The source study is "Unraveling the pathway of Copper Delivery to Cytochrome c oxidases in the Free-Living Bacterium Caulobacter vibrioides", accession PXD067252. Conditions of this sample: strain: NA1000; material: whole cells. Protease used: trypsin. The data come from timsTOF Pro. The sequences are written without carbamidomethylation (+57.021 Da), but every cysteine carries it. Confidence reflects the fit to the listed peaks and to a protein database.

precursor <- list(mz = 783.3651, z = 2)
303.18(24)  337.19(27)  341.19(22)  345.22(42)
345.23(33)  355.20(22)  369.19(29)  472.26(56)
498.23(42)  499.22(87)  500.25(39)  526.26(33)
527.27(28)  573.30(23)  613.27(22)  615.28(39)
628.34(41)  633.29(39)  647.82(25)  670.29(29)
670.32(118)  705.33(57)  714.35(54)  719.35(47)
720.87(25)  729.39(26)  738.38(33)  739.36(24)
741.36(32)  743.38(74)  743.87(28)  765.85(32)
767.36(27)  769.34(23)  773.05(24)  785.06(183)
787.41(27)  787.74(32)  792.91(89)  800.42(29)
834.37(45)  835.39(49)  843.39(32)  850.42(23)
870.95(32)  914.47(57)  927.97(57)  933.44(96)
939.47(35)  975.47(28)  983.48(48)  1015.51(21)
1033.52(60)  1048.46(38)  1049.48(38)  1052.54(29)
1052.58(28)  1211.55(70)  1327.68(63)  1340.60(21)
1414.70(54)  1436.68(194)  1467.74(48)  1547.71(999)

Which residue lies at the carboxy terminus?
That is arginine (R).

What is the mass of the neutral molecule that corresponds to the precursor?
The neutral mass is 1564.716 Da, from (m/z − 1.00728) × 2.

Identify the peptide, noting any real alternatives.
EPKYDVEECIQR (confident, 99%)

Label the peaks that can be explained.
303.18 y2; 337.19 b3-H2O; 355.20 b3; 500.25 b4-H2O; 615.28 b5-H2O; 633.29 b5; 670.32 y10^2; 705.33 y5; 714.35 b6-H2O; 834.37 y6; 843.39 b7-H2O; 933.44 y7; 1048.46 y8; 1436.68 y11